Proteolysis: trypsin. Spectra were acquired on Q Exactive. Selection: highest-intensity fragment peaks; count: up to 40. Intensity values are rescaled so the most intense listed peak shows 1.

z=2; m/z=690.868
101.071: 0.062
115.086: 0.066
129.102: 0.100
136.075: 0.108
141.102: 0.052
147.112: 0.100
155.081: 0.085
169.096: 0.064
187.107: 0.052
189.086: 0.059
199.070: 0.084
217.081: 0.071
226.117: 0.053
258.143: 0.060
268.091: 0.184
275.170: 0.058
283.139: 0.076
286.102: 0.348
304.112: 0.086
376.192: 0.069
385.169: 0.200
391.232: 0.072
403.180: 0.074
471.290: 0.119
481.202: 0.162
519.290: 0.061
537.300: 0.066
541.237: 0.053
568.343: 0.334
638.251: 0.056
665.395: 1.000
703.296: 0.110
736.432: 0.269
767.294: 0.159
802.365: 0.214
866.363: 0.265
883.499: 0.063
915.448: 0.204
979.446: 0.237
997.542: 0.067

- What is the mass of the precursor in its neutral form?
  Taking the proton mass 1.00728 off the m/z and then multiplying by 2 gives 1379.721 Da.

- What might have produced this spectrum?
  SAGPANFAPPPVQK 99%

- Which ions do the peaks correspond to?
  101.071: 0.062 [immonium Q]
115.086: 0.066 [unknown]
129.102: 0.100 [y1-H2O+]
136.075: 0.108 [unknown]
141.102: 0.052 [unknown]
147.112: 0.100 [y1+]
155.081: 0.085 [unknown]
169.096: 0.064 [unknown]
187.107: 0.052 [unknown]
189.086: 0.059 [unknown]
199.070: 0.084 [unknown]
217.081: 0.071 [unknown]
226.117: 0.053 [int. AGP]
258.143: 0.060 [y2-NH3+]
268.091: 0.184 [unknown]
275.170: 0.058 [y2+]
283.139: 0.076 [int. PAN]
286.102: 0.348 [unknown]
304.112: 0.086 [unknown]
376.192: 0.069 [unknown]
385.169: 0.200 [unknown]
391.232: 0.072 [int. PPPV]
403.180: 0.074 [unknown]
471.290: 0.119 [y4+]
481.202: 0.162 [b6-NH3+]
519.290: 0.061 [int. PPPVQ]
537.300: 0.066 [unknown]
541.237: 0.053 [unknown]
568.343: 0.334 [y5+]
638.251: 0.056 [unknown]
665.395: 1.000 [y6+]
703.296: 0.110 [unknown]
736.432: 0.269 [y7+]
767.294: 0.159 [unknown]
802.365: 0.214 [unknown]
866.363: 0.265 [unknown]
883.499: 0.063 [y8+]
915.448: 0.204 [unknown]
979.446: 0.237 [unknown]
997.542: 0.067 [y9+]

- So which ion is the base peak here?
  The ion at m/z 665.395 is y6+, corresponding to the last 6 residues (PPPVQK), charge 1+.